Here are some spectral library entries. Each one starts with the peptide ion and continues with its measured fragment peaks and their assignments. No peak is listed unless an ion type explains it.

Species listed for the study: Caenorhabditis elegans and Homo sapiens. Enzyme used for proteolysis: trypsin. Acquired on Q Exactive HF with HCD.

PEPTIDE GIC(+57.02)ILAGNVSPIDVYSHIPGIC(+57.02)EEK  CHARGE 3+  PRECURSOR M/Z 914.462
199.181	4	internal IL-CO
211.144	3	internal PI
227.176	4	internal IL
242.149	4	internal LAG
243.108	8	internal AGN
246.127	35	internal IC(+57.02)-CO
258.145	6	y2-H2O
271.140	9	internal GNV
274.122	24	internal IC(+57.02)
276.155	6	y2
303.148	6	a3
326.172	16	internal PID
331.143	74	b3
342.179	8	internal AGNV
356.193	6	internal LAGN
358.171	4	internal GNVS
387.205	12	internal IC(+57.02)I
413.202	8	internal SPID
416.232	4	a4
419.122	4	internal C(+57.02)EE
425.241	6	internal PIDV
428.196	4	internal PGIC(+57.02)
444.228	19	b4
557.239	4	internal PGIC(+57.02)E
565.228	18	y4
686.277	7	internal PGIC(+57.02)EE
716.346	3	y12 2+
735.334	6	y6
814.377	7	y7-H2O
832.388	100	y7
878.934	13	y15 2+
879.437	17	y15 2+ isotope
922.450	14	y16 2+
945.472	14	y8
1057.507	4	y19 2+
1082.528	7	y9
1093.034	5	y20 2+
1169.560	13	y10
1332.626	11	y11
1431.696	5	y12
1546.725	7	y13
1843.907	7	y16
Est. probability: 99%